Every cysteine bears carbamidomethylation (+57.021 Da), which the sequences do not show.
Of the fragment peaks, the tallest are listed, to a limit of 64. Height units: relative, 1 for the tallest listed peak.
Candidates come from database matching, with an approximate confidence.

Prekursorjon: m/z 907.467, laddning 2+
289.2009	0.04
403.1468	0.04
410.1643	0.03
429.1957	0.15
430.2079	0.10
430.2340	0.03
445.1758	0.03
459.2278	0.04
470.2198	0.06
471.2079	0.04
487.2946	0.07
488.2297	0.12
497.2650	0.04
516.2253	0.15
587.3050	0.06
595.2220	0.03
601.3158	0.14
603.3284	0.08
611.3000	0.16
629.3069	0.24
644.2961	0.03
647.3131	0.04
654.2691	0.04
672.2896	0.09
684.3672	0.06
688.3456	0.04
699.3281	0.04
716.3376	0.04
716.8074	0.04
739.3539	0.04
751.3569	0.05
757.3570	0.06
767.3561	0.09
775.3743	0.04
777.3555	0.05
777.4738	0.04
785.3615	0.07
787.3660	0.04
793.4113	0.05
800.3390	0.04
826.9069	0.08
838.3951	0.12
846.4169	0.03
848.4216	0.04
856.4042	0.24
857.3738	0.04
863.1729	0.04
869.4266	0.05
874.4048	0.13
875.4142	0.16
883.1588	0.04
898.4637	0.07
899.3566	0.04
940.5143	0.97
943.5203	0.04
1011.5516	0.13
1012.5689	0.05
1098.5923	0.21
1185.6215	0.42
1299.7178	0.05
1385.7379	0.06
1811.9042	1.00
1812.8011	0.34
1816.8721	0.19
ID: LDAESLSSAPQLDQALR
Confidence: high, 99%
Also possible: none in contention
Mods: none
Monoisotopic mass: 1812.9218 Da
Intensity explained: 50%
Bonds covered: 8 of 16
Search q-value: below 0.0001
Residues the ladder does not order: L1-D2, A3-E4, P10-D13, Q14-R17
Assigned peaks: b4 = 429.1957; y4 = 487.2946; a5 = 488.2297; y9-H2O(2+) = 497.2650; b5 = 516.2253; a6 = 601.3158; b6-H2O = 611.3000; b6 = 629.3069; y13-H2O(2+) = 684.3672; a7 = 688.3456; b7 = 716.3376; b8-H2O = 785.3615; y15(2+) = 793.4113; a9 = 846.4169; b9-H2O = 856.4042; b9 = 874.4048; p-H2O(2+) = 898.4637; y8 = 940.5143; y9 = 1011.5516; y10 = 1098.5923; y11 = 1185.6215; y13 = 1385.7379

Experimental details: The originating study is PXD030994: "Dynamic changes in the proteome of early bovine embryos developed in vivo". organism=Bos taurus. Enzymatic digestion was performed using trypsin. Note that the instrument was timsTOF Pro.